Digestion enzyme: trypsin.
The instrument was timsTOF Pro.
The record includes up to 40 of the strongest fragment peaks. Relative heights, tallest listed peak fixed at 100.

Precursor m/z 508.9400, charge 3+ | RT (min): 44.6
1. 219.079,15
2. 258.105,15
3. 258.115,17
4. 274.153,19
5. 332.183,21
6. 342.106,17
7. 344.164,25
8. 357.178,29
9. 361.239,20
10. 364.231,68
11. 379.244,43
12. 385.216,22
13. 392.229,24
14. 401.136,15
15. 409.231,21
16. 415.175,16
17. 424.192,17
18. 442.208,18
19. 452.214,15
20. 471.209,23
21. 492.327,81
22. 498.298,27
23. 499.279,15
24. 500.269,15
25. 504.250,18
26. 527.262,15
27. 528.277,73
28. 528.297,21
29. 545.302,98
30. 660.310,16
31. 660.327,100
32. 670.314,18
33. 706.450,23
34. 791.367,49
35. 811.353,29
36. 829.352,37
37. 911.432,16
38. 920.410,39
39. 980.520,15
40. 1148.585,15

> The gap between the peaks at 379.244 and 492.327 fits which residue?
They sit 113.083 apart, and that matches leucine or isoleucine (L/I) (residue mass 113.084).

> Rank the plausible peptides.
1. KLHILEMDQEIR (good)

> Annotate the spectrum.
660.327: y5, 545.302: y4, 492.327: b4, 528.277: y4-NH3, 364.231: LHI internal, 791.367: y6, 379.244: b3, 920.410: y7, 258.105: QE internal, 980.520: b8